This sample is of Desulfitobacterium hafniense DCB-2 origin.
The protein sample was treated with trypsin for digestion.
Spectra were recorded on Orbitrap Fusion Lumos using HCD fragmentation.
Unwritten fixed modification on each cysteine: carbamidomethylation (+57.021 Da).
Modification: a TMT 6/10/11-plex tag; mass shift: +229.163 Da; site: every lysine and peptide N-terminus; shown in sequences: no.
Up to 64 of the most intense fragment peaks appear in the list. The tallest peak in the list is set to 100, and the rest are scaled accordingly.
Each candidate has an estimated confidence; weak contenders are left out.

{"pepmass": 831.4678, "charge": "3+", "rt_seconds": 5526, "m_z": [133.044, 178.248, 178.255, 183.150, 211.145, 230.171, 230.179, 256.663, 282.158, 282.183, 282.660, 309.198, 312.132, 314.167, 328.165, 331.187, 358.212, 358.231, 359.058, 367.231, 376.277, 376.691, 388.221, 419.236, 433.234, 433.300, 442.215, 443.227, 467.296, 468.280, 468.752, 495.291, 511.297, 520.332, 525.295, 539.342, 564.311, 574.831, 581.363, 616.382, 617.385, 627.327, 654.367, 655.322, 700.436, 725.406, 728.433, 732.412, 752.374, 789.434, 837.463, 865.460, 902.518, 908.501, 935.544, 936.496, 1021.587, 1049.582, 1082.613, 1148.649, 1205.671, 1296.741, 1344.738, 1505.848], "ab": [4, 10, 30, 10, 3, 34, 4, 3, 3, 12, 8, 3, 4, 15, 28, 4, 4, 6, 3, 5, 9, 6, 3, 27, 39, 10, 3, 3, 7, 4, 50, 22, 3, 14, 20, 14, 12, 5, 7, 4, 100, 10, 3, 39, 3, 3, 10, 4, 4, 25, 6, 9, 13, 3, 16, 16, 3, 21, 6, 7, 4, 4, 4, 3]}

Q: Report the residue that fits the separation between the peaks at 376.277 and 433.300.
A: It works out to 57.023, which fits glycine (G) (residue mass 57.021).

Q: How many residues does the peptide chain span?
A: The peptide has 22 residues.

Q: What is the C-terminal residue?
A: Lysine, symbol K.

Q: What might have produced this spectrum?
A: AGHCPIALVGGGTGLIGDPSGK 0.99

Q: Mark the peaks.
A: 376.277 is y1; 433.300 is y2; 520.332 is y3; 617.385 is y4; 309.198 is y4^2; 732.412 is y5; 789.434 is y6; 902.518 is y7; 1344.738 is y13; 358.231 is b2; 495.291 is b3; 655.322 is b4; 328.165 is b4^2; 752.374 is b5; 376.691 is b5^2; 865.460 is b6; 433.234 is b6^2; 936.496 is b7; 468.752 is b7^2; 1049.582 is b8; 525.295 is b8^2; 1148.649 is b9; 574.831 is b9^2; 1205.671 is b10; 467.296 is a3; 627.327 is a4; 837.463 is a6; 908.501 is a7; 1021.587 is a8; 183.150 is int. PI-CO; 211.145 is int. PI; 282.183 is int. PIA; 442.215 is int. CPIA; 133.044 is C(cam) immonium; 230.171 is tag ion

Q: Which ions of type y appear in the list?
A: y1, y2, y3, y4, y5, y6, y7 and y13.

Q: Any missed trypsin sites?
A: Count: 0.

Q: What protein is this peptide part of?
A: Tyrosine--tRNA ligase (tyrS, B8G0N6), residues 60 to 81.

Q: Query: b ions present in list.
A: b2, b3, b4, b5, b6, b7, b8, b9 and b10.